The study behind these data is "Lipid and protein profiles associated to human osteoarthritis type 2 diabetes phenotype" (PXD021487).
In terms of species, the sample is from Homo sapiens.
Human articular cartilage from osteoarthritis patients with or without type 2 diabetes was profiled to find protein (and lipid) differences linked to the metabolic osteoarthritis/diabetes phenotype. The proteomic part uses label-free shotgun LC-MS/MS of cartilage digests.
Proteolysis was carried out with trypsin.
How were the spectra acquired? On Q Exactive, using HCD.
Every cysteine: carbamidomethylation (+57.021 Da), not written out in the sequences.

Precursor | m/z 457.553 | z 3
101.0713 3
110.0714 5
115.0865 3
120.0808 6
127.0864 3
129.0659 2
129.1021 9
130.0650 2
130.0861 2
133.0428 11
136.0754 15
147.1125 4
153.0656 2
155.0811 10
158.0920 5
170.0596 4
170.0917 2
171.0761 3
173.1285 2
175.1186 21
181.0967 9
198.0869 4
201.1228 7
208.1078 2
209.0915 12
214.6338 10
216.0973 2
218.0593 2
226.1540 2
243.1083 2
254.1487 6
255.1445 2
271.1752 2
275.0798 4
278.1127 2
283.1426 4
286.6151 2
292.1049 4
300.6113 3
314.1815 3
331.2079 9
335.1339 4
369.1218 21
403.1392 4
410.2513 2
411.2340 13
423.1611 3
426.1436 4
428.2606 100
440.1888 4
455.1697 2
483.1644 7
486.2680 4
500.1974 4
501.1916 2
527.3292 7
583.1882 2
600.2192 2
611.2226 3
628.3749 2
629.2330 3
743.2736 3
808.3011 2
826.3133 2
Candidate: EPCGGQNTVPGVR, probability 0.99
PTMs: only the fixed ones; Elemental formula: C55H91N19O20S; Monoisotopic mass: 1369.6408 Da; Source protein: Hyaluronan and proteoglycan link protein 1 (HAPLN1, P10915); Position in protein: 224-236; Species: Homo sapiens; Measured neutral mass: 1369.637 Da; Order not shown by the fragments: E1-Q6, G11-V12
Annotation:
101.0713 3 immonium Q
110.0714 5 ?
115.0865 3 ?
120.0808 6 ?
127.0864 3 internal PG-CO
129.0659 2 ?
129.1021 9 ?
130.0650 2 ?
130.0861 2 ?
133.0428 11 immonium C(cam)
136.0754 15 ?
147.1125 4 ?
153.0656 2 ?
155.0811 10 internal PG
158.0920 5 y1-NH3
170.0596 4 ?
170.0917 2 ?
171.0761 3 ?
173.1285 2 internal TV-CO
175.1186 21 y1
181.0967 9 ?
198.0869 4 internal NT-H2O
201.1228 7 internal TV
208.1078 2 ?
209.0915 12 b2-H2O
214.6338 10 y4^2
216.0973 2 internal NT
218.0593 2 internal CG
226.1540 2 ?
243.1083 2 internal QN
254.1487 6 internal VPG
255.1445 2 ?
271.1752 2 ?
275.0798 4 internal CGG
278.1127 2 ?
283.1426 4 ?
286.6151 2 ?
292.1049 4 ?
300.6113 3 ?
314.1815 3 y3-NH3
331.2079 9 y3
335.1339 4 ?
369.1218 21 b3-H2O
403.1392 4 internal CGGQ
410.2513 2 y4-H2O
411.2340 13 y4-NH3
423.1611 3 ?
426.1436 4 b4-H2O
428.2606 100 y4
440.1888 4 ?
455.1697 2 ?
483.1644 7 b5-H2O
486.2680 4 ?
500.1974 4 ?
501.1916 2 ?
527.3292 7 y5
583.1882 2 ?
600.2192 2 ?
611.2226 3 b6-H2O
628.3749 2 y6
629.2330 3 b6
743.2736 3 b7
808.3011 2 ?
826.3133 2 b8-H2O